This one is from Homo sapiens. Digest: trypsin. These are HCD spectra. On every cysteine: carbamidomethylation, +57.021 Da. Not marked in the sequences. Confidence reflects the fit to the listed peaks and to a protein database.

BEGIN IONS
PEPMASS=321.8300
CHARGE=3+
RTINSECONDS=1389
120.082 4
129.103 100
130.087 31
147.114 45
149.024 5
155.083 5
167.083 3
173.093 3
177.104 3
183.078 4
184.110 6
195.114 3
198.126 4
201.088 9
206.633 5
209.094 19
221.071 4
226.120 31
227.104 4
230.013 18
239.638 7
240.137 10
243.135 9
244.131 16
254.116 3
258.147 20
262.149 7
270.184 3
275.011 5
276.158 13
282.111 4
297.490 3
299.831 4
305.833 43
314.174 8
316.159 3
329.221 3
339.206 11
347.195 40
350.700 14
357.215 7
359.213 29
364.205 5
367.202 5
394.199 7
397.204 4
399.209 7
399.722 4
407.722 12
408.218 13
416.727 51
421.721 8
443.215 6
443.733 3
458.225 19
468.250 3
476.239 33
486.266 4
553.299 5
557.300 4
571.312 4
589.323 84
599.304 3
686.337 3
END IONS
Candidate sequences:
1. MDKLEAEK 0.90
PTMs: none
Formula: C40H70N10O15S
Matched intensity: 67%
Bonds covered: 7 of 7
Precursor neutral mass: 962.468 Da
Order not shown by the fragments: none
Marked peaks:
* 129.103 = y1-H2O
* 589.323 = y5
* 416.727 = y7^2
* 147.114 = y1
* 347.195 = y3
* 476.239 = y4
* 130.087 = y1-NH3
* 359.213 = y6^2
* 258.147 = y2-H2O
* 458.225 = y4-H2O
* 244.131 = internal DK
* 350.700 = y6-NH3^2
* 276.158 = y2
* 408.218 = y7-NH3^2
* 407.722 = y7-H2O^2
* 243.135 = internal LE
* 201.088 = internal EA
* 314.174 = internal LEA
* 357.215 = internal DKL
* 443.215 = internal LEAE
* 571.312 = y5-H2O
* 183.078 = internal EA-H2O
* 316.159 = parent-NH3^3
* 173.093 = internal EA-CO